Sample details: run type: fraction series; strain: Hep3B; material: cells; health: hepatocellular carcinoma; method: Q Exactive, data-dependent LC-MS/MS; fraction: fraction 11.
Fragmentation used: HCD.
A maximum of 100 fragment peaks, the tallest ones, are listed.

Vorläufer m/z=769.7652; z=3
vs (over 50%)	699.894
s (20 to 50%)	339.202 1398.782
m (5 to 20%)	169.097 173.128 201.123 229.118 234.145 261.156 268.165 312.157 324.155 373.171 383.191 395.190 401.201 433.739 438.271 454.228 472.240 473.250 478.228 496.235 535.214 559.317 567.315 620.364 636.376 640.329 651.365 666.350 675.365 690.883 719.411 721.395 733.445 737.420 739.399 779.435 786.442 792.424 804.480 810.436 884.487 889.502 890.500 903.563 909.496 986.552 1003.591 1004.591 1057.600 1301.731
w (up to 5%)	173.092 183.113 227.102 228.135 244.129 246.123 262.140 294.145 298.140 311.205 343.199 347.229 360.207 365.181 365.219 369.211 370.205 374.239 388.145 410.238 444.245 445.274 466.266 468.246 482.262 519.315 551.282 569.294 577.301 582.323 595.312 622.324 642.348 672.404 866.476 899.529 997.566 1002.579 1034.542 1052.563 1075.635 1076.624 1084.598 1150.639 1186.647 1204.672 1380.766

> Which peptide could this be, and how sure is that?
EVTAAPAVAVPPEATVAITTALSK, 0.99

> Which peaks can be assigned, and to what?
  234.145 y2 +SK
  347.229 y3 +L
  519.315 y5 +TA
  620.364 y6 +T
  733.445 y7 +I
  804.480 y8 +A
  1004.591 y10 +TV
  1075.635 y11 +A
  1204.672 y12 +E
  1301.731 y13 +P
  651.365 y13 2+
  1398.782 y14 +P
  699.894 y14 2+
  229.118 b2 +EV
  401.201 b4 +TA
  472.240 b5 +A
  569.294 b6 +P
  640.329 b7 +A
  739.399 b8 +V
  810.436 b9 +A
  909.496 b10 +V
  1380.766 y14-H2O
  690.883 y14-H2O 2+
  312.157 b3-H2O
  383.191 b4-H2O
  454.228 b5-H2O
  551.282 b6-H2O
  622.324 b7-H2O
  721.395 b8-H2O
  792.424 b9-H2O
  201.123 a2
  444.245 a5
  169.097 internal AP
  173.092 internal TA
  227.102 internal PE
  244.129 internal TAA
  268.165 internal PAV
  298.140 internal PEA
  324.155 internal PPE
  339.202 internal APAV
  343.199 internal VTAA
  365.219 internal AVPP
  395.190 internal PPEA
  438.271 internal PAVAV
  595.312 internal PPEATV

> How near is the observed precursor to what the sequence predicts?
Expected m/z 769.7651; deviation +0.2 ppm.

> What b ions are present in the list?
b2, b4, b5, b6, b7, b8, b9 and b10.